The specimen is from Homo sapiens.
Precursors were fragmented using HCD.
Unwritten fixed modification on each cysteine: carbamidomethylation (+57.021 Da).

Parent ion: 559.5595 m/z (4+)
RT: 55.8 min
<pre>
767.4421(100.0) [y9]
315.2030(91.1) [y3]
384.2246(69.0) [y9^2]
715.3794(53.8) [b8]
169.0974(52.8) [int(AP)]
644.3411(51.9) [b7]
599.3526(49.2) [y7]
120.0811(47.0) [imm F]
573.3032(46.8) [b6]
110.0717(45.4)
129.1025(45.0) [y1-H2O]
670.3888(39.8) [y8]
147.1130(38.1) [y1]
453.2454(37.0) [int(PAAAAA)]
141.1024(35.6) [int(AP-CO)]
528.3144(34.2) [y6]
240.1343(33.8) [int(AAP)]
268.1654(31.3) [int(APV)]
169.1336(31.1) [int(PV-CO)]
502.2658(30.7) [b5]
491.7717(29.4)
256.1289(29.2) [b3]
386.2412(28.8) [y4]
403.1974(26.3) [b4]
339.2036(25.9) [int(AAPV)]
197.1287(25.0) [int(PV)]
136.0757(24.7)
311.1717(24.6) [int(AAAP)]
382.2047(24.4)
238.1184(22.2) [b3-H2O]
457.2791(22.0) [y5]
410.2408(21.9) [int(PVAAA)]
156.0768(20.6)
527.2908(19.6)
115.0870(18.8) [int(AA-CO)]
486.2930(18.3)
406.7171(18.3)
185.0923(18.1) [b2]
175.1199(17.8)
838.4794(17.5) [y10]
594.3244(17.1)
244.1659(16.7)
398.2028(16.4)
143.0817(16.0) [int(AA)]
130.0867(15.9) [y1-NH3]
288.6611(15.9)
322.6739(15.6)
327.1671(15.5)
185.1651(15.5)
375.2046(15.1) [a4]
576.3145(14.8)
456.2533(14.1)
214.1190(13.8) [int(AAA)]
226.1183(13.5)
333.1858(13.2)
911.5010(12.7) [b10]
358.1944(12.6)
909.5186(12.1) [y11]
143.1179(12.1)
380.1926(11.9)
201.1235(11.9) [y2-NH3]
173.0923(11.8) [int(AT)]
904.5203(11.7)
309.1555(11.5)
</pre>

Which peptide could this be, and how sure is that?
PSAFVAAAPVAAATTAAPAAAAAPAK
Match probability: 0.99

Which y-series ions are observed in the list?
y1, y3, y4, y5, y6, y7, y8, y9, y10 and y11.

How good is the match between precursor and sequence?
Error in ppm: +1.3 (calculated m/z 559.5588).

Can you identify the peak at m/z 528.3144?
m/z 528.3144 = y6; the last 6 residues (AAAPAK), charge 1+.